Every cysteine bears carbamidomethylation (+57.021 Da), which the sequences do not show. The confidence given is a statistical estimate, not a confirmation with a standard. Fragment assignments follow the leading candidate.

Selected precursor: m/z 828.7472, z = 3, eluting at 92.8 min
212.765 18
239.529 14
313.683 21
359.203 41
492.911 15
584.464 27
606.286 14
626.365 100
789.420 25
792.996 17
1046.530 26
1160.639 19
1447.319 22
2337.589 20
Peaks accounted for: y6++ at 313.683 | y3 at 359.203 | y6 at 626.365 | y7 at 789.420 | b8 at 1046.530
Proposed peptides: {"SEFYK(+42.01)HIVLSGGSTM(+15.99)YPGLPSR": 0.55, "other": 0.45}
Precursor neutral mass: 2483.220 Da

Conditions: The biological source of the sample is Homo sapiens. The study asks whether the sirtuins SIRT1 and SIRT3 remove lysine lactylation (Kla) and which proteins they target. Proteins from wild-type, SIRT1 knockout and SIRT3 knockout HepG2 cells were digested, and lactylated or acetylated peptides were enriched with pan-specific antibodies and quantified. Recorded for this sample: strain: HepG2; material: cells; health: hepatoblastoma; genotype: wild type; extract: lysine acetylation peptide enrichment (pan anti-Kac). The peptides come from proteins digested with trypsin. Instrument = Q Exactive HF; fragmentation = HCD.